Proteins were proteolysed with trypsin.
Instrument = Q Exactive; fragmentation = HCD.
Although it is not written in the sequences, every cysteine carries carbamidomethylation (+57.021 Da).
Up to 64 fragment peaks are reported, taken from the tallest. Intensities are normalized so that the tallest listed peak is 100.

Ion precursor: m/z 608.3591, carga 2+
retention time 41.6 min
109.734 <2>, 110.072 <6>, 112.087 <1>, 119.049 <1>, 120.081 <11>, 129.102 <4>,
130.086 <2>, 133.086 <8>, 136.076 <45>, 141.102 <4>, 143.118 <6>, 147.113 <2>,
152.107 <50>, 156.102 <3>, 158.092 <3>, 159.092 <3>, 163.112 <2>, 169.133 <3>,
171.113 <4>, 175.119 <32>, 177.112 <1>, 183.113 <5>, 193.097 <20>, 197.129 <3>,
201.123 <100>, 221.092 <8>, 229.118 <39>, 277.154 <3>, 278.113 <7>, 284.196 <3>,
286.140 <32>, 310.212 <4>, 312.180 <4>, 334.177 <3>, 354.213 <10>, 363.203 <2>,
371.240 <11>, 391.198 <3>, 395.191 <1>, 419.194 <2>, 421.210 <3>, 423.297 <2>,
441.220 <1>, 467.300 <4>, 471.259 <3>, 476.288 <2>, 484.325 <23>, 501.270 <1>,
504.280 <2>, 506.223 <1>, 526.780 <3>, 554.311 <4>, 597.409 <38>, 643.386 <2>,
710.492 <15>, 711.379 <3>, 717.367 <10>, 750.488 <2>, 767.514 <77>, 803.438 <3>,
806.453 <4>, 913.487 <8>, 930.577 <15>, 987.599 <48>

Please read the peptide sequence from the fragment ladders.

Precursor m/z 608.3591, charge 2+, neutral mass 1214.704 Da.

The y ladder begins at 19.018 (water plus a proton) and is read from the C-terminus:
y1 175.119: +156.101 = R
y ion 371.240: +196.121 = a gap consistent with P + V
y ion 484.325: +113.085 = L/I
y ion 597.409: +113.084 = L/I
y ion 710.492: +113.083 = L/I
y ion 767.514: +57.022 = G
y ion 930.577: +163.063 = Y
y ion 987.599: +57.022 = G
Intact peptide (MH+) less the final y ion: 228.11 = a gap consistent with D + L/I, or E + V, or M + P

The b-ion series, read from the N-terminus, with a start of 1.007 (one proton):
b2 229.118: +228.111 = a gap consistent with D + L/I, or E + V, or M + P
b3 286.140: +57.022 = G
b5 506.223: +220.083 = a gap consistent with G + Y

What the steps support is (228.111 Da)GYGLLL(196.121 Da)R; they leave the rest open. I and L are not distinguished.

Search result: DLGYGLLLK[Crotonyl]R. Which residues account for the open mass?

Gap 228.111 -> DL (228.111)
Gap 196.121 -> K[Crotonyl] (196.121)
Total: 1214.702 Da calculated, 1214.704 Da from the precursor.

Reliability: 99%
Interpreted peaks:
a2	201.123
y6	767.514
y8	987.599
imm. Y	136.076
b2	229.118
y4	597.409
b3	286.140
y1	175.119
y3	484.325
internal-GY-28	193.097
y5	710.492
y7	930.577
y2	371.240
y2-17	354.213
internal-GY	221.092
internal-GYG	278.113
internal-LG-28	143.118
internal-LK[Crotonyl]	310.212
y3-17	467.300
internal-LG	171.113
internal-GLL	284.196
internal-LGY	334.177
y1-17	158.092
internal-LGYG	391.198
y6-17	750.488
internal-LLK[Crotonyl]	423.297
imm. R-17	112.087
b5	506.223